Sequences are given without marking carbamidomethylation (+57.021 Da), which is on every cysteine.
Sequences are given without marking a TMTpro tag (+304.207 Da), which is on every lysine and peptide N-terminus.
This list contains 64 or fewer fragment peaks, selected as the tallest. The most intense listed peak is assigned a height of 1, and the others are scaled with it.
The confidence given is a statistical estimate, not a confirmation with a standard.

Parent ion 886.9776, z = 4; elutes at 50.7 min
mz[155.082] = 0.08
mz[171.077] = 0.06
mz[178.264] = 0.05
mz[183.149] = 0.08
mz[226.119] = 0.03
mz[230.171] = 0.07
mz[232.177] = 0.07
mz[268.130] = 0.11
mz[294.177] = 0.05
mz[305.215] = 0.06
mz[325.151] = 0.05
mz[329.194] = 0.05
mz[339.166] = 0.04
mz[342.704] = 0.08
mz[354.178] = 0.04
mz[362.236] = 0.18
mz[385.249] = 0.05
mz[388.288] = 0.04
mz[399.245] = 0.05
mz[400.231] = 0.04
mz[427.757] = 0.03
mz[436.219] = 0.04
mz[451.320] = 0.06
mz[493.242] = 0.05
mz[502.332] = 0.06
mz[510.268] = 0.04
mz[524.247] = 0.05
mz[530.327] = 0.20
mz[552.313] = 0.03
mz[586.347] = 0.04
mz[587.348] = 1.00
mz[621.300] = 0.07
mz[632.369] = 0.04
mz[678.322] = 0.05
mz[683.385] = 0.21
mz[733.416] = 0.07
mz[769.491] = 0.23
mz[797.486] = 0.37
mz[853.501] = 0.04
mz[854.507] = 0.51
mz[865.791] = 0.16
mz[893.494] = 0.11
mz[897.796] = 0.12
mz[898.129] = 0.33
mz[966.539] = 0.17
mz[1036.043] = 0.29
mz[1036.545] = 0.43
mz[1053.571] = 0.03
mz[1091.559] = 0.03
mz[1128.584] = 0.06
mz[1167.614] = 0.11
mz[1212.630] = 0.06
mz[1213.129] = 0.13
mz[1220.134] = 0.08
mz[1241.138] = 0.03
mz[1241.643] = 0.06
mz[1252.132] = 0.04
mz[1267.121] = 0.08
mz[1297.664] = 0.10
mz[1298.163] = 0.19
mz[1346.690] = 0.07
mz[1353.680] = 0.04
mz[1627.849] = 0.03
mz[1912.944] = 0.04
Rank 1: GPAGPIGPP(ox)GPAGQP(ox)GDKGEGGSP(ox)GLP(ox)GIAGPR
ID confidence: 70%
Alternatives: other, probability 30%
Fragment ions: {"y3": 329.194, "y4": 400.231, "y7": 683.385, "y10": 966.539, "y11": 1053.571, "y13": 1167.614, "y15": 1353.680, "y16^2+": 893.494, "y19^2+": 1036.043, "y21^2+": 1128.584, "y23^2+": 1212.630, "y24^2+": 1241.138, "y25^2+": 1297.664, "y26^3+": 897.796, "b1": 362.236, "b3": 530.327, "b4": 587.348, "b6": 797.486, "b7": 854.507, "b24^2+": 1346.690, "y11-NH3": 1036.545, "y20-NH3^2+": 1091.559, "b16-NH3": 1627.849, "a3": 502.332, "a6": 769.491, "internal GP": 155.082, "internal P(ox)G": 171.077, "internal PAG": 226.119, "internal GPP(ox)": 268.130, "internal GPP(ox)G": 325.151, "internal P(ox)GPA": 339.166, "internal PAGQ": 354.178, "internal PP(ox)GPA": 436.219, "internal PP(ox)GPAG": 493.242, "internal P(ox)GPAGQ": 524.247, "whole tag": 305.215, "y26^3+ iso1": 898.129, "y23^2+ iso1": 1213.129, "y24^2+ iso1": 1241.643, "y25^2+ iso1": 1298.163}

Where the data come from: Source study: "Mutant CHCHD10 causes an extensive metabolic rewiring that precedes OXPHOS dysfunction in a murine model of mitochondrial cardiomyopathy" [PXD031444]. Sample from Mus musculus. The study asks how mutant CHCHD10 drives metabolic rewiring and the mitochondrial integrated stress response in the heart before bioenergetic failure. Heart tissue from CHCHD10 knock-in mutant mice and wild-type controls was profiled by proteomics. The protease used was trypsin. Run on Orbitrap Fusion Lumos, fragmented with HCD.